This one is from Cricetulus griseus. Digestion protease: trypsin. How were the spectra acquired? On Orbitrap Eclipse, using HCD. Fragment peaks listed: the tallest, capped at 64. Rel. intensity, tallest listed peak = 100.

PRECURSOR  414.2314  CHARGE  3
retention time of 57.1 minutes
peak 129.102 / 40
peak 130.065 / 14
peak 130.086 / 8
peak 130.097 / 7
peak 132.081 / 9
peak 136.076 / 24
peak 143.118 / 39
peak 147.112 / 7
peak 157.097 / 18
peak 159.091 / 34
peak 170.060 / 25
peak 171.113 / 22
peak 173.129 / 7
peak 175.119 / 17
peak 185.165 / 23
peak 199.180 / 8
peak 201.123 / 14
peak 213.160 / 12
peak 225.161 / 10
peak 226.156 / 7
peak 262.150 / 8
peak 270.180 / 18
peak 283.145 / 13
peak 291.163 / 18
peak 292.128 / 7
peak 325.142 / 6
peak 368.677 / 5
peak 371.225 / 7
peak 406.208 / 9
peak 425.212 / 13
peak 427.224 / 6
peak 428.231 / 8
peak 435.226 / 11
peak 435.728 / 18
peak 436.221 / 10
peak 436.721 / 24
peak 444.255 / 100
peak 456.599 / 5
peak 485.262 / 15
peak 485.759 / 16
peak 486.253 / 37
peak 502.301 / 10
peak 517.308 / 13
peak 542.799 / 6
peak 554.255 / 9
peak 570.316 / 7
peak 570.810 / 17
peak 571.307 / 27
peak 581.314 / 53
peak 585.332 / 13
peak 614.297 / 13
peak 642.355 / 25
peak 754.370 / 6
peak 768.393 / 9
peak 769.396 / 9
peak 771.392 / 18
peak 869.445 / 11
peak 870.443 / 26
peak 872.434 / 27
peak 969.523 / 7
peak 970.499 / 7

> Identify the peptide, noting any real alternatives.
VGIVTW[Trp->Kynurenin]HPTAR
P(correct): 90%

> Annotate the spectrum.
175.119  y1+
444.255  y4+
581.314  y5+
291.163  y5++
771.392  y6+
872.434  y7+
436.721  y7++
486.253  y8++
542.799  y9++
571.307  y10++
157.097  b2+
270.180  b3+
642.355  b6-H2O+
129.102  a2+
143.118  internal GI-CO
171.113  internal GI
173.129  internal VT-CO
185.165  internal IV-CO
201.123  internal VT
213.160  internal IV
292.128  internal TW[Trp->Kynurenin]
371.225  internal GIVT
159.091  imm(W)